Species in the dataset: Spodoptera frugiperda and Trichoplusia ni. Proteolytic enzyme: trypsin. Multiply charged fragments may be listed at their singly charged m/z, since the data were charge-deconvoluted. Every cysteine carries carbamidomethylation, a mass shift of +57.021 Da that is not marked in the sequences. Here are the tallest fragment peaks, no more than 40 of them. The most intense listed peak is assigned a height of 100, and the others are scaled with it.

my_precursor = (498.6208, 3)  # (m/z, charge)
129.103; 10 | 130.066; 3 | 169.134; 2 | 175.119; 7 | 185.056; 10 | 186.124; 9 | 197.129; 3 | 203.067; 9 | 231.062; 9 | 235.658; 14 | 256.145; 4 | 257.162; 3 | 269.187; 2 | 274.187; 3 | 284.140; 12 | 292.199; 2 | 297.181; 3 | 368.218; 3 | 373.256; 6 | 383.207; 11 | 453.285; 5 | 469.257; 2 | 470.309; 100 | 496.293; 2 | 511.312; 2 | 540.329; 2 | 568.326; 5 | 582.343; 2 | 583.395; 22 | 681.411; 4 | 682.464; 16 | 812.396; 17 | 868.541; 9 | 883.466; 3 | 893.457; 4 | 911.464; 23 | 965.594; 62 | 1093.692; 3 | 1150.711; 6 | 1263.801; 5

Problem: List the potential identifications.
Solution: {"DDIGKPWVLPVVR": "99%"}

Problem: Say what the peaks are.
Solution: 169.134 = internal-PV-CO | 175.119 = y1 | 186.124 = internal-GK | 197.129 = internal-PV | 203.067 = a2 | 231.062 = b2 | 235.658 = y4++ | 256.145 = internal-PW-CO | 257.162 = y2-NH3 | 274.187 = y2 | 284.140 = internal-PW | 292.199 = y5++ | 373.256 = y3 | 383.207 = internal-PWV | 453.285 = y4-NH3 | 469.257 = internal-GKPW | 470.309 = y4 | 496.293 = internal-PWVL | 583.395 = y5 | 682.464 = y6 | 812.396 = b7 | 868.541 = y7 | 883.466 = a8 | 893.457 = b8-H2O | 911.464 = b8 | 965.594 = y8 | 1093.692 = y9 | 1150.711 = y10 | 1263.801 = y11

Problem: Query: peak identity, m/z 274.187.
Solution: The peak at m/z 274.187 is y2: the last 2 residues (VR), charge 1+.

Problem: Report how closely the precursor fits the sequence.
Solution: The calculated m/z equals 498.6207; accordingly, the error equals +0.2 ppm.

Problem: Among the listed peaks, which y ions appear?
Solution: y1, y2, y3, y4, y5, y6, y7, y8, y9, y10 and y11.